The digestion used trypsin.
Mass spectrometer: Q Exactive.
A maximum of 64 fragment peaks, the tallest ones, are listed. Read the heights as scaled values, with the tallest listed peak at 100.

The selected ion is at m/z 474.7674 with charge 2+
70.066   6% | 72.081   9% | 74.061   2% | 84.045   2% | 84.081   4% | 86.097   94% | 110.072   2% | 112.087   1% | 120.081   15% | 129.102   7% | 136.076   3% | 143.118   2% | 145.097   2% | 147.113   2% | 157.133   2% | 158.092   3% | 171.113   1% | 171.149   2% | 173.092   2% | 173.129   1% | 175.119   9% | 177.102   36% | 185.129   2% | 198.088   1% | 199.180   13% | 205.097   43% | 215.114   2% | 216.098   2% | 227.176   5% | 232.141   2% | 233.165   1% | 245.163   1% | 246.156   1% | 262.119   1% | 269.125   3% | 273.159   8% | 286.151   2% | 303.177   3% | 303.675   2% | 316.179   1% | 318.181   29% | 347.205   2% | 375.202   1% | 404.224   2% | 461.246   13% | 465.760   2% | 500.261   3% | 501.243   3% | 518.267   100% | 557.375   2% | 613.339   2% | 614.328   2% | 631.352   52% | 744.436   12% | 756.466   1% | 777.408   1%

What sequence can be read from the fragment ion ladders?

Charge 2+ and m/z 474.7674 put the neutral mass of the precursor at 947.520 Da.

The y series goes from the C-terminus, and its starting value is water plus a proton (19.018):
y1 175.119: +156.101 = R
y2 232.141: +57.022 = G
y3 303.177: +71.036 = A
y4 404.224: +101.047 = T
y5 461.246: +57.022 = G
y6 518.267: +57.021 = G
y7 631.352: +113.085 = L/I
y8 744.436: +113.084 = L/I
Last y ion to MH+: 204.09 = a gap that could be F + G

b ladder as read from the N-terminus, with a proton (1.007) as the base:
b2 205.097: +204.090 = a gap that could be F + G
b3 318.181: +113.084 = L/I

From these steps alone: [gap 204.090]LLGGTAGR. Each L may be isoleucine.

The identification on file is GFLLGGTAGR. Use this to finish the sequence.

Gap 204.090 -> GF (204.090)
Peptide mass: 947.519 Da (calculated).

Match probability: 0.99
Peak labels: y(1)+ = 175.119, y(2)+ = 232.141, y(3)+ = 303.177, y(4)+ = 404.224, y(5)+ = 461.246, y(6)+ = 518.267, y(7)+ = 631.352, y(7)++ = 316.179, y(8)+ = 744.436, b(2)+ = 205.097, b(3)+ = 318.181, y(1)-NH3+ = 158.092, y(2)-NH3+ = 215.114, y(3)-NH3+ = 286.151, y(6)-H2O+ = 500.261, y(6)-NH3+ = 501.243, y(7)-H2O+ = 613.339, y(7)-NH3+ = 614.328, a(2)+ = 177.102, parent-H2O++ = 465.760, int. LG-CO = 143.118, int. TA-CO = 145.097, int. LG = 171.113, int. TA = 173.092, int. GGT-H2O = 198.088, int. LL-CO = 199.180, int. GGT = 216.098, int. LL = 227.176, imm T = 74.061, imm L/I = 86.097, imm R-NH3 = 112.087, imm F = 120.081